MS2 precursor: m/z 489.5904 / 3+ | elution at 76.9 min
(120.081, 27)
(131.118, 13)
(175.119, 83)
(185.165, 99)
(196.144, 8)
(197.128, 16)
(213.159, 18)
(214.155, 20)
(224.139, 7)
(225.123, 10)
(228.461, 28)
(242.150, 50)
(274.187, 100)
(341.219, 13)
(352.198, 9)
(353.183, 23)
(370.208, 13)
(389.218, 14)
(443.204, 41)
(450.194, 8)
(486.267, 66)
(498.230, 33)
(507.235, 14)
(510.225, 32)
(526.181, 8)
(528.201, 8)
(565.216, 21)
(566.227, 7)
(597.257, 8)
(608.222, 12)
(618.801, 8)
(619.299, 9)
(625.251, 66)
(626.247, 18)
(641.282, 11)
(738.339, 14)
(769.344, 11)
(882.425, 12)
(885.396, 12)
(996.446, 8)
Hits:
1. KSHNGAETTSLPPK (prob. 0.60)
Peak identities: 341.219: y3 | 498.230: b10-H2O^2+ | 507.235: b10^2+ | 996.446: b10-NH3

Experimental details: Taxon: Homo sapiens. Experimental condition: strain: HEK-293T; material: nuclear extract; extract: mNeonGreen-Trap immunoprecipitation. Enzyme: trypsin. Run on Orbitrap Exploris 480, fragmented with HCD.